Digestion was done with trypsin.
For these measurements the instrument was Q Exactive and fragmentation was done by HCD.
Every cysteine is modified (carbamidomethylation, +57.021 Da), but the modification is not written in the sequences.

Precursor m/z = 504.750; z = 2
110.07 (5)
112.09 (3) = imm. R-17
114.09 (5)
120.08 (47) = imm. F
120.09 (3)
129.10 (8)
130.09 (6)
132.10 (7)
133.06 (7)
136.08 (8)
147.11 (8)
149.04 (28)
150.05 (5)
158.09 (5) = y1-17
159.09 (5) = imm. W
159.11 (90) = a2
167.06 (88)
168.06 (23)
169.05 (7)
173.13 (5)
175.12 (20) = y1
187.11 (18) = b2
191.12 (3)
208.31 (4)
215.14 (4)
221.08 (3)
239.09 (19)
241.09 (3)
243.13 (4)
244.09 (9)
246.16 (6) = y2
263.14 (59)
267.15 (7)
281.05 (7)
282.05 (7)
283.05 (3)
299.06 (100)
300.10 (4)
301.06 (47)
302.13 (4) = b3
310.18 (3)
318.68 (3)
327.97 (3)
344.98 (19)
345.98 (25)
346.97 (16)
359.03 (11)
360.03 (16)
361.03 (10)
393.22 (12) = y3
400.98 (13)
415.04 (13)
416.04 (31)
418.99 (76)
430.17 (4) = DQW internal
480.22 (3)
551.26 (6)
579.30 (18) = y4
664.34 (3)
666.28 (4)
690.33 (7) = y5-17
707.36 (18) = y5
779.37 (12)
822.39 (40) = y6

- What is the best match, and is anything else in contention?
  SVDQWFAR 99%

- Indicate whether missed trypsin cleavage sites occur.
  No.

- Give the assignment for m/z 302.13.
  The ion observed at m/z 302.13 is b3. It represents the first 3 residues (SVD), charge 1+.